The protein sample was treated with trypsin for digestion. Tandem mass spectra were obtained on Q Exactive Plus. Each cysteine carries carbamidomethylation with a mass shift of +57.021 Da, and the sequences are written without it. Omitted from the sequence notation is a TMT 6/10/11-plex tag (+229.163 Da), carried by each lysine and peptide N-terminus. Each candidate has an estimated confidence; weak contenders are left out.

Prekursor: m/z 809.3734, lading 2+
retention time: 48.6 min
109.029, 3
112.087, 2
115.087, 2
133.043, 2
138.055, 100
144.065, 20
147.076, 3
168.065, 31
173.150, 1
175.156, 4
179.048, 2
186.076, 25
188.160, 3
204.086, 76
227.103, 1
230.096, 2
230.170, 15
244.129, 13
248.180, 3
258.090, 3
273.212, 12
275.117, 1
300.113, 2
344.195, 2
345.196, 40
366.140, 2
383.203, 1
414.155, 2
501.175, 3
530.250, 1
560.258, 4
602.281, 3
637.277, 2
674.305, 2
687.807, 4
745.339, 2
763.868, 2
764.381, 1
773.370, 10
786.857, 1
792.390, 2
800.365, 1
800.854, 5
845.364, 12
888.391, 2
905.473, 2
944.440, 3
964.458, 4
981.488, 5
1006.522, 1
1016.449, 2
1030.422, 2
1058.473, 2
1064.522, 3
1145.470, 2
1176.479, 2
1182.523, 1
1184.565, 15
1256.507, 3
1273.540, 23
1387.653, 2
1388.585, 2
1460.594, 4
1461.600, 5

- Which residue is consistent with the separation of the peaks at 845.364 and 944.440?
  The gap equals 99.076 and corresponds to valine (V), which has a residue mass of 99.068.

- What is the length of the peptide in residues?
  It has 11 residues.

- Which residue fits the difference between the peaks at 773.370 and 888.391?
  For a gap of 115.021, the match is aspartate (D), with residue mass 115.027.

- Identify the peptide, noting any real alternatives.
  1) DPCQDVNCRPQ, 0.99

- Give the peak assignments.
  {"345.196": "b1", "1273.540": "y10", "230.170": "cleaved tag", "244.129": "y2", "845.364": "b5", "773.370": "y6", "800.854": "precursor-NH3++", "687.807": "b9++", "560.258": "y4", "147.076": "y1", "944.440": "b6", "501.175": "int(PCQD)", "1256.507": "y10-NH3", "602.281": "b3", "674.305": "y5", "888.391": "y7", "637.277": "y10++", "133.043": "imm(C(cam))", "112.087": "imm(R-NH3)", "1058.473": "b7", "1016.449": "y8", "1176.479": "y9", "227.103": "y2-NH3", "530.250": "int(VNCR)", "383.203": "y3-NH3", "800.365": "precursor-H2O++"}

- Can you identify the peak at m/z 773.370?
  m/z 773.370 = y6; the last 6 residues (VNCRPQ), charge 1+.

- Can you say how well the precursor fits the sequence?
  The m/z should be 809.3692 in theory, so the error is +5.2 ppm.

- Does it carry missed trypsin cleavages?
  The peptide contains none.

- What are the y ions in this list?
  y1, y2, y4, y5, y6, y7, y8, y9 and y10.